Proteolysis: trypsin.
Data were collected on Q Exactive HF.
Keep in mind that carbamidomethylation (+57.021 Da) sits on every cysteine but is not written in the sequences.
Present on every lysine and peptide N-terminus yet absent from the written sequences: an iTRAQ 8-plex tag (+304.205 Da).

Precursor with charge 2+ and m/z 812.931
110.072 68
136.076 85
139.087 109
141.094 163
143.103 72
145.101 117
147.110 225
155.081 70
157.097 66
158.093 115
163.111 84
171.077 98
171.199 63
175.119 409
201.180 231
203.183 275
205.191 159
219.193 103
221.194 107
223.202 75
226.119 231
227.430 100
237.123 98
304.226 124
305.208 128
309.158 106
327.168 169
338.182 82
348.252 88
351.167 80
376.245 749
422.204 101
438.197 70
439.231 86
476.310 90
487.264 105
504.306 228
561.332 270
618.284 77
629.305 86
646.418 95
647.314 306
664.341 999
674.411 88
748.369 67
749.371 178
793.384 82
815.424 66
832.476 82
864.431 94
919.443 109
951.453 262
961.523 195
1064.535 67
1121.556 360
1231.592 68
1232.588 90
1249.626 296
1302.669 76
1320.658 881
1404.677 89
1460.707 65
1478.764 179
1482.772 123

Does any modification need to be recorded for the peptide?
Modifications to report: none.

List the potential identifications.
AQGISAEPQTYR
Estimated confidence: near certain

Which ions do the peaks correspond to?
136.076 [imm(Y)], 158.093 [y1-17], 175.119 [y1], 226.119 [int. PQ], 309.158 [int. PQT-18], 327.168 [int. PQT], 338.182 [y2], 348.252 [a1], 376.245 [b1], 422.204 [y3-17], 439.231 [y3], 476.310 [a2], 504.306 [b2], 561.332 [b3], 646.418 [a4], 647.314 [y5-17], 664.341 [y5], 674.411 [b4], 793.384 [y6], 832.476 [b6], 864.431 [y7], 951.453 [y8], 961.523 [b7], 1064.535 [y9], 1121.556 [y10], 1231.592 [y11-18], 1232.588 [y11-17], 1249.626 [y11]

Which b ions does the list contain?
b1, b2, b3, b4, b6 and b7.